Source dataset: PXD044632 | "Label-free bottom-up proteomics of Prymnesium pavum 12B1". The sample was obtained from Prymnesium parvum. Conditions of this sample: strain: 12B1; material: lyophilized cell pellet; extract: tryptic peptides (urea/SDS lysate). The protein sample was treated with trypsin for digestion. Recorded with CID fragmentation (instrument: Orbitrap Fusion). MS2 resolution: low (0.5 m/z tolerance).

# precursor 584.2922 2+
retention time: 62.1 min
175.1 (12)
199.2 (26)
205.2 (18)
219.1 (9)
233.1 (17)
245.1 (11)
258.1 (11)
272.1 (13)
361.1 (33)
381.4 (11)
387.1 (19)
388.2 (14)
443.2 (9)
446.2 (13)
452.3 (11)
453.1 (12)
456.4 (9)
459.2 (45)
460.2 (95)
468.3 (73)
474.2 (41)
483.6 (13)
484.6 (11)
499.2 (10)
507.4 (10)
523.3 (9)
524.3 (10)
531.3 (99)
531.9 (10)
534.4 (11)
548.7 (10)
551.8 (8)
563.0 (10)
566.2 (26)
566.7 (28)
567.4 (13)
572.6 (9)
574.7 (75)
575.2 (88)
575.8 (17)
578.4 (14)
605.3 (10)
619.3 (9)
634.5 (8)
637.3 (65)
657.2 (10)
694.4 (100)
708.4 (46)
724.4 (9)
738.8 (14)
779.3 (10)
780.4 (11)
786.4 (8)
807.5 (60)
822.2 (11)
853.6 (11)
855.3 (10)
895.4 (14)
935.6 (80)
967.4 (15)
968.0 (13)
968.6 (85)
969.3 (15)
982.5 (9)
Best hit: TMQLYAGVER (0.99)
Mods: none; Molecular formula: C50H82N14O16S; Calculated mass: 1166.5754 Da; Mass error: -4.7 ppm; From protein: phosphoethanolamine N-methyltransferase (AB1Y20_013887, A0AB34IHN0); Observed mass: 1166.570 Da; Order not fixed by the main ion series: T1-M2, G7-E9
Fragment matches:
175.1 → y1
460.2 → y4
531.3 → y5
694.4 → y6
807.5 → y7
935.6 → y8
468.3 → y8^2
233.1 → b2
361.1 → b3
474.2 → b4
637.3 → b5
708.4 → b6
443.2 → y4-NH3
619.3 → b5-H2O
205.2 → a2
446.2 → a4
575.2 → parent-H2O^2